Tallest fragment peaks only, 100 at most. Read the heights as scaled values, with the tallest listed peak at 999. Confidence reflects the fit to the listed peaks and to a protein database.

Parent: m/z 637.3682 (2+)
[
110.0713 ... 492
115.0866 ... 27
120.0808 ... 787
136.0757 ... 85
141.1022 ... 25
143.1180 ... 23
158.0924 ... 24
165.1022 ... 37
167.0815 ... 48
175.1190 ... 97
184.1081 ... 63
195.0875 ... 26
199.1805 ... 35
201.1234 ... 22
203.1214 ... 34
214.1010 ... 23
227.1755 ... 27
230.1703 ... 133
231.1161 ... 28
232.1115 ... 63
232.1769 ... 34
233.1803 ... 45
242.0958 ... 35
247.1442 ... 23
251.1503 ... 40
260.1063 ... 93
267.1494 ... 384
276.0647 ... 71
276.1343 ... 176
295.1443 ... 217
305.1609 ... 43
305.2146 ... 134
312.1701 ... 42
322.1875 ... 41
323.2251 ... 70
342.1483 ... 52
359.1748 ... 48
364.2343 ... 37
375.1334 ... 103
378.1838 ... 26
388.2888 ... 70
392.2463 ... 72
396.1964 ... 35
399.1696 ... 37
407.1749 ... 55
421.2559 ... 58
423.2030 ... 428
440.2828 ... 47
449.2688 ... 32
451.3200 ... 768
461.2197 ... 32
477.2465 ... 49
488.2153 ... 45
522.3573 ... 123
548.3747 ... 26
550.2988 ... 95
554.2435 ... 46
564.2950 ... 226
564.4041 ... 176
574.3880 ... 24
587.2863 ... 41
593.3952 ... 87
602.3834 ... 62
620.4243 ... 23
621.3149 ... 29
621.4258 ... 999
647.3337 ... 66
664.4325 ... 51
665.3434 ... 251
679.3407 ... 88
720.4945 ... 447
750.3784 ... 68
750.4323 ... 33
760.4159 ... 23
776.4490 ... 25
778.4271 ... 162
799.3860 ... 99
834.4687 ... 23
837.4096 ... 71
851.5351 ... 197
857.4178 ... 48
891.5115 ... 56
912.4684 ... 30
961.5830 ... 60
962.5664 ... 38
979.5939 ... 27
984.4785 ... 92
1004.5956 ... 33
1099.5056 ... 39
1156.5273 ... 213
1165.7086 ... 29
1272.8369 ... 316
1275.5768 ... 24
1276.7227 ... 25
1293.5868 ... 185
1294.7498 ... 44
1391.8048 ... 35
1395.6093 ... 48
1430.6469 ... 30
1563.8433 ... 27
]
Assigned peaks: y1 +K[+304.2071] = 451.3200 | y2 +L = 564.4041 | y3 +G = 621.4258 | y4 +V = 720.4945 | y5 +M = 851.5351 | y6 +Q = 979.5939 | b2 +FF = 295.1443 | b3 +Q = 423.2030 | b4 +M = 554.2435 | y6-17 = 962.5664 | a2 = 267.1494 | MV-28 internal = 203.1214 | MV internal = 231.1161 | QM-28 internal = 232.1115 | QM internal = 260.1063 | FQ internal = 276.1343 | QMV internal = 359.1748 | FQM internal = 407.1749 | imm F = 120.0808 | cleaved tag = 305.2146
Rank 1: FFQMVGLK[+304.2071] - 0.99
PTMs: a TMTpro tag on K8
Theoretical neutral mass: 1272.7225 Da
Precursor error: -0.5 ppm
Explained intensity: 49%
Cleavages seen: 6 of 7
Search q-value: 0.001
Protein's organism: Rattus norvegicus
Order taken from the database: none

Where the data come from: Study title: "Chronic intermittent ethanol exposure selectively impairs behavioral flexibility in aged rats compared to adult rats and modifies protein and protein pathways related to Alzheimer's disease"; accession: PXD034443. Sample species: Rattus norvegicus. For digestion, trypsin was used. Instrument for these spectra: Q Exactive HF.